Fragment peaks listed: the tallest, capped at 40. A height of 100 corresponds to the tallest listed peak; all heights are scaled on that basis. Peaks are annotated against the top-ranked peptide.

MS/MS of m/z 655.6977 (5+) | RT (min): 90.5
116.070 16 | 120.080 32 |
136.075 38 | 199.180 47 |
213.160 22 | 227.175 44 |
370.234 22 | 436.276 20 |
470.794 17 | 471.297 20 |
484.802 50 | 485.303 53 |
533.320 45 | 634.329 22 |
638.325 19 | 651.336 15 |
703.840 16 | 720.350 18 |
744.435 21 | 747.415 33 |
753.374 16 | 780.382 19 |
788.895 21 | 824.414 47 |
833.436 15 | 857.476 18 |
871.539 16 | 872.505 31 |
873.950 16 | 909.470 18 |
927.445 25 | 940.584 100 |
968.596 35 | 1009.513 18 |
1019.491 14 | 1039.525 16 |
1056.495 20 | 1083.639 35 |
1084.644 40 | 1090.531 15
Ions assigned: {"y10²⁺": 638.325, "y11²⁺": 703.840, "y12²⁺": 753.374, "y13²⁺": 788.895, "y14²⁺": 824.414, "y15²⁺": 873.950, "y16²⁺": 909.470, "y18²⁺": 1009.513, "y13-NH3²⁺": 780.382, "imm Y": 136.075}
Sequence: TQM(+15.99)AMMEMGTEAEAVAAVMYLHNHELHGR
How sure: outside chance
Runners-up: TQMAM(+15.99)MEMGTEAEAVAAVMYLHNHELHGR, outside chance; TQMAMM(+15.99)EMGTEAEAVAAVMYLHNHELHGR, outside chance; TQMAMMEM(+15.99)GTEAEAVAAVMYLHNHELHGR, outside chance
Localization is not certain.
Protein: RNA recognition motif-containing protein (TGME49_290660, S8F3H0); Protein positions: 407-435; Taxon: Toxoplasma gondii; Observed mass: 3273.452 Da

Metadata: Organism of origin: Toxoplasma gondii ME49. The study asks how formin 1 (FRM1) in Toxoplasma gondii is positioned at the parasite apex and regulated during the switch from intracellular replication to motility. Proteins bound to beads, likely co-purifying with FRM1, were identified by mass spectrometry; this revealed a complex with a protein methyltransferase. The sample: strain: ME49; extract: in-gel tryptic digest. Protease used: trypsin. What were the spectra measured on? Orbitrap Eclipse.